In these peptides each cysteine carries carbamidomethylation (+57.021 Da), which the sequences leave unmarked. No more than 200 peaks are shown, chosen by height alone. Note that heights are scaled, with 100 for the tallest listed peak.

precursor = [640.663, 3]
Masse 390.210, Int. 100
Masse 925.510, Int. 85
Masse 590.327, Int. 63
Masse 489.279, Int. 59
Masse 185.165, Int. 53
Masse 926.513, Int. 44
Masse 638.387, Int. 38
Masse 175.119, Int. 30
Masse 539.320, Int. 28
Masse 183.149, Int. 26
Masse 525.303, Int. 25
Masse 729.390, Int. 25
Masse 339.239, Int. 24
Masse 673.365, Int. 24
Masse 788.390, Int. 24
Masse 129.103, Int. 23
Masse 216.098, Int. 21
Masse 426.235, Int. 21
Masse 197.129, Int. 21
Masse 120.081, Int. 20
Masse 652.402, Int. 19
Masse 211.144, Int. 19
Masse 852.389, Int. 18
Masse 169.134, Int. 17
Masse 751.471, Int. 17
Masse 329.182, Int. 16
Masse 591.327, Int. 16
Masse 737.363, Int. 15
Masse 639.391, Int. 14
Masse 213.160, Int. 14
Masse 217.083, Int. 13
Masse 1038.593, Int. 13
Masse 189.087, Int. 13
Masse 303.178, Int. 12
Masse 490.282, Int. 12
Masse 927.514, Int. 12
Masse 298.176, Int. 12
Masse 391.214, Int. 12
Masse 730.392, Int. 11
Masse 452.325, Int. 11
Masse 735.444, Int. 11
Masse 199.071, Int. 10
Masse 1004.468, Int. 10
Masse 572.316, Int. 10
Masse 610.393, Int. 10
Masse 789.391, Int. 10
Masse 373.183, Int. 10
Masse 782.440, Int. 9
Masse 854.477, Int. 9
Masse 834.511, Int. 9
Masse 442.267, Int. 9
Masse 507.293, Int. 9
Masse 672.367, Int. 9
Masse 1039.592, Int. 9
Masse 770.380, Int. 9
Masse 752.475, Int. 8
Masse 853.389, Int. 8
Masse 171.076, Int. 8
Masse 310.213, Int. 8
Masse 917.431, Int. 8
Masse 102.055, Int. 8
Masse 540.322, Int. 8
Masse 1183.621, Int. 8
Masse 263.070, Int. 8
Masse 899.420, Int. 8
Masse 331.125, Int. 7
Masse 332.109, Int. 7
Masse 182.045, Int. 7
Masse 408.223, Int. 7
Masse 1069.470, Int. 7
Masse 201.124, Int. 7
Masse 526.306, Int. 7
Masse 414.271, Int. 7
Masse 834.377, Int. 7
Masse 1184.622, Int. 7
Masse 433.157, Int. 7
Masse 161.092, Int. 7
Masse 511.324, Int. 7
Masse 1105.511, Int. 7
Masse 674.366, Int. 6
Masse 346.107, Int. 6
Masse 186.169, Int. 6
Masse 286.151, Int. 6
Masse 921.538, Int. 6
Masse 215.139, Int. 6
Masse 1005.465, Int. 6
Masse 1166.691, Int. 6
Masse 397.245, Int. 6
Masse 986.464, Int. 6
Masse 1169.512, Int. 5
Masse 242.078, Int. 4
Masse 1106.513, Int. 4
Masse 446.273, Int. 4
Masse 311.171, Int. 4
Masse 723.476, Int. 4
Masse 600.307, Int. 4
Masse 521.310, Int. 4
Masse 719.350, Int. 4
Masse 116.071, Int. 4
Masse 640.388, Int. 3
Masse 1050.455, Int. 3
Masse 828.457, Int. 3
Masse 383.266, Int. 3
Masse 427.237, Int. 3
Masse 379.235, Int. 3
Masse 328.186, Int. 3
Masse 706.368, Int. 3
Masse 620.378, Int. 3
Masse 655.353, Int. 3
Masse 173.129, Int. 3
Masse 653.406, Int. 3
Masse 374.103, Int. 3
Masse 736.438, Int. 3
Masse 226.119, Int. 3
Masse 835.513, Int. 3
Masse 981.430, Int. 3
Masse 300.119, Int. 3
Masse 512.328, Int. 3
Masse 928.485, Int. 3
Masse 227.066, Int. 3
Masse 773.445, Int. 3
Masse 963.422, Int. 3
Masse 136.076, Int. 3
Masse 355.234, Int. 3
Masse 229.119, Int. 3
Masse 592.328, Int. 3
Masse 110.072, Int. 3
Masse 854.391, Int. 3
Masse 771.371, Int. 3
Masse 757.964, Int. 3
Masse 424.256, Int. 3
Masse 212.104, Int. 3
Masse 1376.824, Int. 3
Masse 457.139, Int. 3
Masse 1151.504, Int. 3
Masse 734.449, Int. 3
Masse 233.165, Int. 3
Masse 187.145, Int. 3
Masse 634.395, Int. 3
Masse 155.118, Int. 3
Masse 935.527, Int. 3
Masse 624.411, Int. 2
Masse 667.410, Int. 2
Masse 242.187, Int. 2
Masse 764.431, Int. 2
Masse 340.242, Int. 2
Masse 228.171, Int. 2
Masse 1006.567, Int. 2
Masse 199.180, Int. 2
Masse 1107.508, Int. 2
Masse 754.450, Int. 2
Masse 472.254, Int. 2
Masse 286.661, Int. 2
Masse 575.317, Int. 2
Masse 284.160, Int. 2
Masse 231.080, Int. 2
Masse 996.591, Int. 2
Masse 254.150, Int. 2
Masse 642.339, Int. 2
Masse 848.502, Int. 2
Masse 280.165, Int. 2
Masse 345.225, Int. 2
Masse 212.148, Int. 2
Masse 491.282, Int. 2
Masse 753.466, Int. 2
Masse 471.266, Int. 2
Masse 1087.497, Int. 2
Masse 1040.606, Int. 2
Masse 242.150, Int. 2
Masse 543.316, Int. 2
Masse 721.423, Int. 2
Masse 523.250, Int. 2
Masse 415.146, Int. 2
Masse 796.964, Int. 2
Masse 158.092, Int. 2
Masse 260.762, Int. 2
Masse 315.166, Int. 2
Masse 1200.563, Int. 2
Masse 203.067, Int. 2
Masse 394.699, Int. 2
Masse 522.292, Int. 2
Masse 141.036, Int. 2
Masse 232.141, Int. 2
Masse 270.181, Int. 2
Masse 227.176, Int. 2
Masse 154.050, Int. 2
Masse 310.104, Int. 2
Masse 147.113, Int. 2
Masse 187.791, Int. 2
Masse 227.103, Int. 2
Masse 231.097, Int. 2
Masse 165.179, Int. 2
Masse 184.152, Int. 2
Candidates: {"VPLSQLLTSEDM[Oxidation]TVSQR": 0.99}
Molecular formula: C80H138N22O30S; Calculated monoisotopic mass: 1918.9670 Da; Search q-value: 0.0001; From protein: Extended synaptotagmin-2 (ESYT2, A0FGR8); Observed mass: 1918.967 Da; Residues whose order the peaks leave open: V1-P2, T8-S9
Peak labels: 102.06 immonium E, 158.09 y1-NH3, 169.13 a2, 175.12 y1, 197.13 b2, 280.17 internal-PLS-H2O, 286.15 y2-NH3, 286.66 y5-H2O 2+, 298.18 internal-PLS, 303.18 y2, 310.21 b3, 311.17 internal-LSQ-H2O, 315.17 internal-VSQ, 329.18 internal-LSQ, 332.11 internal-SED, 355.23 internal-QLL, 373.18 y3-NH3, 379.24 b4-H2O, 390.21 y3, 391.21 y3 13C, 397.25 b4, 426.24 internal-PLSQ, 427.24 internal-PLSQ 13C, 433.16 internal-TSED, 442.27 internal-LSQL, 471.27 y4-H2O, 472.25 y4-NH3, 489.28 y4, 490.28 y4 13C, 491.28 y4 13C2, 507.29 b5-H2O, 525.30 b5, 526.31 b5 13C, 539.32 internal-PLSQL, 540.32 internal-PLSQL 13C, 572.32 y5-H2O, 590.33 y5, 591.33 y5 13C, 592.33 y5 13C2, 610.39 a6, 620.38 b6-H2O, 638.39 b6, 639.39 b6 13C, 652.40 internal-PLSQLL, 653.41 internal-PLSQLL 13C, 673.37 y6-CH4SO, 674.37 y6-CH4SO 13C, 719.35 y6-H2O, 723.48 a7, 734.45 b7-NH3, 737.36 y6, 751.47 b7, 752.48 b7 13C, 788.39 y7-CH4SO, 789.39 y7-CH4SO 13C, 834.38 y7-H2O, 834.51 b8-H2O, 835.51 b8-H2O 13C, 852.39 y7, 853.39 y7 13C, 854.39 y7 13C2, 917.43 y8-CH4SO, 921.54 b9-H2O, 963.42 y8-H2O, 981.43 y8, 1004.47 y9-CH4SO, 1005.47 y9-CH4SO 13C, 1050.46 y9-H2O, 1105.51 y10-CH4SO, 1106.51 y10-CH4SO 13C, 1107.51 y10-CH4SO 13C2, 1151.50 y10-H2O, 1169.51 y10, 1183.62 b11, 1184.62 b11 13C
Further peaks fit a co-eluting peptide: VLDSGAPIKIPVGPETLGR (3+, m/z 640.37): 213.16 b2, 232.14 y2, 328.19 b3, 345.23 y3, 446.27 y4, 575.32 y5, 672.37 y6, 729.39 y7, 828.46 y8, 925.51 y9, 1038.59 y10, 1166.69 y11, 1376.82 y13

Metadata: Experimental condition: material: SDS-PAGE gel band of immunoprecipitate; treatment: immunoprecipitation with monoclonal antibody; extract: antibody pull-down, in-gel digest. The proteins underwent trypsin digestion. The fragments were produced by HCD.